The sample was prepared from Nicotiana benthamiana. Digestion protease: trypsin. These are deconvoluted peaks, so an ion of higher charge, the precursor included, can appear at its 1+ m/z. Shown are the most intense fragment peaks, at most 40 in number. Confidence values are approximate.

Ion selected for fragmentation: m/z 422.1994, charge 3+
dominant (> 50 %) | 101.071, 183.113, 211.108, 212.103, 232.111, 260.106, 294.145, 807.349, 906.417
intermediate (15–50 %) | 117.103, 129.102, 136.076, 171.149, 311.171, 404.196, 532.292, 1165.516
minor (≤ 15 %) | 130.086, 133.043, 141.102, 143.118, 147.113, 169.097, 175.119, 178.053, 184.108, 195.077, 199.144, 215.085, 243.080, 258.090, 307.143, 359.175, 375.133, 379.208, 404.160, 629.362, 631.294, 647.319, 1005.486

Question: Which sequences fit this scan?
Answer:
#1 VC[+57.0215]VVC[+57.0215]DKPC[+57.0215]K	0.99

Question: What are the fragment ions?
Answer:
- y1-H2O, 129.102
- y1-NH3, 130.086
- Imm-C(cam), 133.043
- y1, 147.113
- a2, 232.111
- b2, 260.106
- y2, 307.143
- b3, 359.175
- int(VC[+57.0215]D), 375.133
- int(C[+57.0215]DK), 404.160
- y3, 404.196
- y4, 532.292
- y5, 647.319
- y6, 807.349
- y7, 906.417
- y8, 1005.486
- y9, 1165.516